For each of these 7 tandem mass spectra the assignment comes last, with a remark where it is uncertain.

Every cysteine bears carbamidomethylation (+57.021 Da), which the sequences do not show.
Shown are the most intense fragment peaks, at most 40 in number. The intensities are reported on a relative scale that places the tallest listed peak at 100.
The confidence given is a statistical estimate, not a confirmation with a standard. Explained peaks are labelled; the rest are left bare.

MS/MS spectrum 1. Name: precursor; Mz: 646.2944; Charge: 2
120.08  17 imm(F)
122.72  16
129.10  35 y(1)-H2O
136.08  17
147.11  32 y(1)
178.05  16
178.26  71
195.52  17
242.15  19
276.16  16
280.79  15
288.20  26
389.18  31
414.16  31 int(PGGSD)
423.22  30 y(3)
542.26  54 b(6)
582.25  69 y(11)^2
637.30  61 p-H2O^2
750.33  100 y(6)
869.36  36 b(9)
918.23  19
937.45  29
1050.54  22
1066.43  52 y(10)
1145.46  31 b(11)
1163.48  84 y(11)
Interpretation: KPGGSDPDDFEK
Match probability: 99%
Precursor mass error: +1.1 ppm

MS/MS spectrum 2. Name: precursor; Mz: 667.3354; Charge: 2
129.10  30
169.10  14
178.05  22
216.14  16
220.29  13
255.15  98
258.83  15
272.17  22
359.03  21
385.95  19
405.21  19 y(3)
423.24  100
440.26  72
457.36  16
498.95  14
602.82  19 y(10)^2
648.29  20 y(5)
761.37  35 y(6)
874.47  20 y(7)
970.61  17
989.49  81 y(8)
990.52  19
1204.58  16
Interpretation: GASKDILNETER picked at isotope +1
Match probability: 90%

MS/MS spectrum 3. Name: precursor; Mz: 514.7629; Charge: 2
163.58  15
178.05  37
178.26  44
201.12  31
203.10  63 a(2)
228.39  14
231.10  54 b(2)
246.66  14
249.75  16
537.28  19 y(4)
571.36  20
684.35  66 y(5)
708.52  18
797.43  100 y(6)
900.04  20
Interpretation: TELFQSFR picked at isotope +1
Match probability: 65%

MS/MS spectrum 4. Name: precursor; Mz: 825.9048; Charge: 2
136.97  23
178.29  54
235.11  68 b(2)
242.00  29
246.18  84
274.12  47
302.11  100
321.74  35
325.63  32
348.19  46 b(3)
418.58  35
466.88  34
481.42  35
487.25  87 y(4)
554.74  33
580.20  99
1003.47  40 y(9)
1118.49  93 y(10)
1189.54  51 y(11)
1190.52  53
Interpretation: YAILADSATEQPNEK picked at isotope +1
Match probability: 90%

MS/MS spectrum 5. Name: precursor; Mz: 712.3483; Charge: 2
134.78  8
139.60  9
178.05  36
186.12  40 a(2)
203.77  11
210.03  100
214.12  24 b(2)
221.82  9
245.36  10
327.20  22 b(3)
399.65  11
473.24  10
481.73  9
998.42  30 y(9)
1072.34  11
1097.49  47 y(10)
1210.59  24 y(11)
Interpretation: NVIVCDN[Deamidated]GTGFVK
Match probability: 75%

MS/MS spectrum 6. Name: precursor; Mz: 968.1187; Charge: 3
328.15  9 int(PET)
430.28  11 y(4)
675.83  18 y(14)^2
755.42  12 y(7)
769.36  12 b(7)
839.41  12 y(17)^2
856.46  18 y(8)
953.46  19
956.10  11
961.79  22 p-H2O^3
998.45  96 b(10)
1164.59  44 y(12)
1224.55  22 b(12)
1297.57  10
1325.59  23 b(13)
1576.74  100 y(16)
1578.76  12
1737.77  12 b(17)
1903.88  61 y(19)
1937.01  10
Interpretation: RDEEPAATGAPETPEADGGGHTTSHAALR picked at isotope +1
Match probability: 90%

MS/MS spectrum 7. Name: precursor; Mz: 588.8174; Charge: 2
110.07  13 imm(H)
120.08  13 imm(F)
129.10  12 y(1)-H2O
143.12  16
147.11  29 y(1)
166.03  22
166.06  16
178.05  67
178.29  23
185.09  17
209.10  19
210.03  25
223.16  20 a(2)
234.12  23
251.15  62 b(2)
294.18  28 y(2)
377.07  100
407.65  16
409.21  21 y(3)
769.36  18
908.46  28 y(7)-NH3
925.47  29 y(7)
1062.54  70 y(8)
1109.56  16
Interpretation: LHQLFQDFK picked at isotope +1
Match probability: 99%

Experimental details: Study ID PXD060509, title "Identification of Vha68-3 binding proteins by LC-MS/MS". Sample: Drosophila melanogaster. The study identifies proteins that bind Vha68-3 in Drosophila S2 cells. HA-tagged Vha68-3 was expressed and immunoprecipitated with anti-HA beads, and bound proteins were identified by label-free LC-MS/MS and compared with a control immunoprecipitation. The digest was prepared with trypsin. The instrument was Orbitrap Fusion Lumos. The software merged each recognised isotope cluster into one peak at charge 1.